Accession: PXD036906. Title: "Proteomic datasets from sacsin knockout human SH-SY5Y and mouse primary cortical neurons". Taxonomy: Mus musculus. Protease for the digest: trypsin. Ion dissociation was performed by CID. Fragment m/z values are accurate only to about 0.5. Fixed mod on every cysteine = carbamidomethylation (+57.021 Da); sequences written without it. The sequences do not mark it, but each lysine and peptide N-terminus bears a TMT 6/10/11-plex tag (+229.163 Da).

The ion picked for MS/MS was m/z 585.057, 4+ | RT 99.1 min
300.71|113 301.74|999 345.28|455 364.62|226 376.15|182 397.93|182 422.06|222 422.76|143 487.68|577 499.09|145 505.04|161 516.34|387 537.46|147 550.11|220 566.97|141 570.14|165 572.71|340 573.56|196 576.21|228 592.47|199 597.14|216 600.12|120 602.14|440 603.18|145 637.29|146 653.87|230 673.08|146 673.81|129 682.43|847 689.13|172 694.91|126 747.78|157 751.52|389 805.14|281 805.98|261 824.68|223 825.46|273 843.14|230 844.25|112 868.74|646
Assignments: 301.74 is y3(2+) | 345.28 is y4(2+) | 376.15 is y1 | 487.68 is b6(2+) | 505.04 is y2 | 572.71 is b8(2+) | 597.14 is y8(2+) | 600.12 is b3 | 602.14 is y3 | 603.18 is y3 isotope | 637.29 is b9(2+) | 653.87 is y9(2+) | 682.43 is y10(2+) | 689.13 is y4 | 694.91 is b10(2+) | 747.78 is y11(2+) | 751.52 is b11(2+) | 805.14 is y12(2+) | 824.68 is b12(2+) | 843.14 is b5 | 844.25 is b5 isotope | 868.74 is b13(2+)
Proposed sequence: EQLQDMGLEDLFSPEK
Assignment confidence: 0.99
Formula: C97[13C]8H167N21[15N]2O34S
Explained intensity: 67%
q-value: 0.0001
Organism: Bos taurus
Measured neutral mass: 2336.199 Da
Order taken from the database: E1-L3